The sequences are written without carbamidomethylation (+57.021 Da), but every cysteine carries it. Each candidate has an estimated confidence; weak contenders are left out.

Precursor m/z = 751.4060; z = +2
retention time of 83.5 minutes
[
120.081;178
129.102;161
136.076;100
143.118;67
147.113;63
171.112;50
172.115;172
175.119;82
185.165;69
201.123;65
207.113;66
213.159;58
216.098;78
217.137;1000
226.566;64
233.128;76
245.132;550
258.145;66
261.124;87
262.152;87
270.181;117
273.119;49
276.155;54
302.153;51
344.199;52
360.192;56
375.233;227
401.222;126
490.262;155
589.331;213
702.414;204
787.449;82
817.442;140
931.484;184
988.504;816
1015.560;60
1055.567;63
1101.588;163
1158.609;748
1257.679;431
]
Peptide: MIVGLGNDIVDISR, very strong, 99%
Modifications: none | Matched intensity: 79% | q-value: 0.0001 | Protein match: 2-amino-4-hydroxy-6-hydroxymethyldihydropteridine diphosphokinase (Ferpe_2027, H9UEY1) | Taxon: Fervidobacterium pennivorans | Stretches of unproven order: M1-I2
Marked peaks: {"int(GL-CO)": 143.118, "int(GL)": 171.112, "y1": 175.119, "int(IV-CO)": 185.165, "int(IS)": 201.123, "int(IV)": 213.159, "a2": 217.137, "b2": 245.132, "y2": 262.152, "int(IVG)": 270.181, "b3": 344.199, "y3": 375.233, "b4": 401.222, "y4": 490.262, "y5": 589.331, "y6": 702.414, "y7": 817.442, "y8": 931.484, "y9": 988.504, "y10": 1101.588, "y11": 1158.609, "y12": 1257.679}

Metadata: Derived from Fervidobacterium pennivorans DSM 9078. The peptides come from proteins digested with trypsin. Acquisition was done on Orbitrap Exploris 480.